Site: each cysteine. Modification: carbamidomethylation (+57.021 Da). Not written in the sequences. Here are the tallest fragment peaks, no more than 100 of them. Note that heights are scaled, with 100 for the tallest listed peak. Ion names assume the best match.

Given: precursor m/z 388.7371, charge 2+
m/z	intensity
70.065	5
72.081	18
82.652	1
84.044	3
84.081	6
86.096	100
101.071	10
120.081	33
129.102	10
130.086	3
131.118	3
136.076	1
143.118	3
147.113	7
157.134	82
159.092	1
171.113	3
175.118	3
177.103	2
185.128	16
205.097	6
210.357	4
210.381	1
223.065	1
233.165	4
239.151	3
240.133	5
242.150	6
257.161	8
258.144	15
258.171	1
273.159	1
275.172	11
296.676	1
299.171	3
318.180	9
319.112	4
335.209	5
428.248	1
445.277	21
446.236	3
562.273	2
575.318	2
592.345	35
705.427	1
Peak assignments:
- y1+, 147.113
- y2+, 275.172
- y4+, 445.277
- y5+, 592.345
- y5++, 296.676
- y6+, 705.427
- b2+, 185.128
- y1-H2O+, 129.102
- y1-NH3+, 130.086
- y2-H2O+, 257.161
- y2-NH3+, 258.144
- y4-NH3+, 428.248
- y5-NH3+, 575.318
- a2+, 157.134
- int. GL-CO, 143.118
- int. GL, 171.113
- int. FG-CO, 177.103
- int. FG, 205.097
- int. LQ, 242.150
- int. GLQ, 299.171
- int. LFG, 318.180
- int. FGLQ, 446.236
- imm Q-NH3, 84.044
- imm K-NH3, 84.081
- imm L/I, 86.096
- imm Q, 101.071
- imm F, 120.081
Best hit: ALFGLQK
Confidence: 0.99
Monoisotopic mass: 775.4592 Da
Error: +0.5 ppm
Share of listed intensity explained: 86%
Protein match: EGF-like repeat and discoidin I-like domain-containing protein 3 (EDIL3, O43854)

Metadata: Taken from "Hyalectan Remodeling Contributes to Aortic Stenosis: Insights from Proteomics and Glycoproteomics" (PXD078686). Organism(s): Homo sapiens. Human aortic valve leaflets from heart transplant donors (controls) and from patients with calcific aortic valve disease, the latter split into noncalcified and calcified regions, were profiled by extracellular matrix proteomics to study hyalectan remodelling. This dataset holds the guanidine hydrochloride (core matrisome) extracts. Recorded for this sample: material: aortic valve leaflet; extract: 4 M guanidine hydrochloride extract (core matrisome), deglycosylated. Enzymatic digestion was performed using trypsin. The measurements used Q Exactive HF as the mass spectrometer and HCD for fragmentation.